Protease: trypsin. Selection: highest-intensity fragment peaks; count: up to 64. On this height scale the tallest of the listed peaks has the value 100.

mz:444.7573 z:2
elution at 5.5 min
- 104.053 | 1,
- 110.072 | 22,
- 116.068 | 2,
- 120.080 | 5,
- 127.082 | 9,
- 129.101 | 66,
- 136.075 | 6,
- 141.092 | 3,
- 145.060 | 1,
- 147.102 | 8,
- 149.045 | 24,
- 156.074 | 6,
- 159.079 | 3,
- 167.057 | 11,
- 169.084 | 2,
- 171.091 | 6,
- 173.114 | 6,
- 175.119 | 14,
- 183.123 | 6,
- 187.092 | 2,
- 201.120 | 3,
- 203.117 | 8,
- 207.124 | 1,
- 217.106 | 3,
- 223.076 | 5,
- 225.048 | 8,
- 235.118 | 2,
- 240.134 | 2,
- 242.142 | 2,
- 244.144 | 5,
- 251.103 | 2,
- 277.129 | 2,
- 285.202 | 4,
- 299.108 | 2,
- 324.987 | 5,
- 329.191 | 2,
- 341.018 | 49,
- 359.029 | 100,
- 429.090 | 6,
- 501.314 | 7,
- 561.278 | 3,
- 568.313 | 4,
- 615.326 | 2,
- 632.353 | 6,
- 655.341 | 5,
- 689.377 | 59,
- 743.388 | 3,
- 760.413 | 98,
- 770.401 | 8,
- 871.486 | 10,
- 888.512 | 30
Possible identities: {"KAGMNIVR": 0.99}
PTMs: none
Precursor error: -1.2 ppm
Measured neutral mass: 887.500 Da
Assigned peaks: imm M at 104.053; y1 at 175.119; b3-NH3 at 240.134; y4 at 501.314; b6 at 615.326; y5 at 632.353; y6 at 689.377; y7-NH3 at 743.388; y7 at 760.413; precursor at 888.512